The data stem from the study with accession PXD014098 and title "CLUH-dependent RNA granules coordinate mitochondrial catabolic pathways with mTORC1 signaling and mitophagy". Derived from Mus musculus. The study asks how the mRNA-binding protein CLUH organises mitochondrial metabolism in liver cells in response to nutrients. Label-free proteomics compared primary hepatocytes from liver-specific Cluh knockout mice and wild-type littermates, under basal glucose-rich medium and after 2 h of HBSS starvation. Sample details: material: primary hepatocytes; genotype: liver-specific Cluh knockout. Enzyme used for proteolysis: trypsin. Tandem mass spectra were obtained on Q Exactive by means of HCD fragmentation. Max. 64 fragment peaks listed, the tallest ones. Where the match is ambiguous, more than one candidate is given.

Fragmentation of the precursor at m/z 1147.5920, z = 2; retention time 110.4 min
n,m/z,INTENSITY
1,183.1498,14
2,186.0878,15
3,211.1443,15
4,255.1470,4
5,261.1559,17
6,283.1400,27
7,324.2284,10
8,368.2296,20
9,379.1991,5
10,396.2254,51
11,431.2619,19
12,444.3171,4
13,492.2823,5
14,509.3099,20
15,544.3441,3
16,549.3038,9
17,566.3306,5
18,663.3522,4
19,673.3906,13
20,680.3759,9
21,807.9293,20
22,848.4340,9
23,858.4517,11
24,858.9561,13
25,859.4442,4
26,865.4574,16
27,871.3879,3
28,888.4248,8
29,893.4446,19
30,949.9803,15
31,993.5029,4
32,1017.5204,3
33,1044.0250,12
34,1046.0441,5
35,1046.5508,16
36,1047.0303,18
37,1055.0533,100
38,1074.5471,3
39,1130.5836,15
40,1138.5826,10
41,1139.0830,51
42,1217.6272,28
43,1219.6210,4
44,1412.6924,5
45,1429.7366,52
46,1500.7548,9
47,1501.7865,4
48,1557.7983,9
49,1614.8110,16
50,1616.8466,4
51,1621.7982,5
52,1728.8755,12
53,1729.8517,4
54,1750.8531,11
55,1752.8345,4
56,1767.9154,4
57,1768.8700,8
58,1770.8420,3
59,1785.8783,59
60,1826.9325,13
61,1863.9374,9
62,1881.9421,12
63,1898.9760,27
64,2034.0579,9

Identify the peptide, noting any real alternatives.
ANPIIGNGGAPDTTARDELGLNK, probability 98%

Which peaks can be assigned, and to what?
y21²⁺ = 1055.0533, y18 = 1785.8783, y13 = 1429.7366, b4 = 396.2254, precursor-NH3²⁺ = 1139.0830, b3 = 283.1400, y19 = 1898.9760, b5 = 509.3099, a4 = 368.2296, y18²⁺ = 893.4446, y4 = 431.2619, y2 = 261.1559, b10 = 865.4574, y16 = 1614.8110, y21-NH3²⁺ = 1046.5508, b2 = 186.0878, y19²⁺ = 949.9803, int. PI = 211.1443, int. PI-CO = 183.1498, y6 = 673.3906, y19-NH3 = 1881.9421, y17 = 1728.8755, b18 = 1750.8531, int. PII = 324.2284, precursor-H2O²⁺ = 1138.5826, b10-NH3 = 848.4340, y15 = 1557.7983, b19 = 1863.9374, b6-NH3 = 549.3038, y14 = 1500.7548, b21 = 2034.0579, b7 = 680.3759, y18-NH3 = 1768.8700, b6 = 566.3306, y21-H2O²⁺ = 1046.0441, b17 = 1621.7982, b4-NH3 = 379.1991, y13-NH3 = 1412.6924, b5-NH3 = 492.2823, a3 = 255.1470, b7-NH3 = 663.3522, y5 = 544.3441, b22²⁺ = 1074.5471, b21²⁺ = 1017.5204

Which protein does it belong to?
Carbamoyl-phosphate synthase [ammonia], mitochondrial (Cps1, Q8C196), residues 97 to 119.

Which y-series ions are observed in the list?
y2, y4, y5, y6, y13, y14, y15, y16, y17, y18, y19 and y21.

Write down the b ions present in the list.
b2, b3, b4, b5, b6, b7, b10, b17, b18, b19, b21 and b22.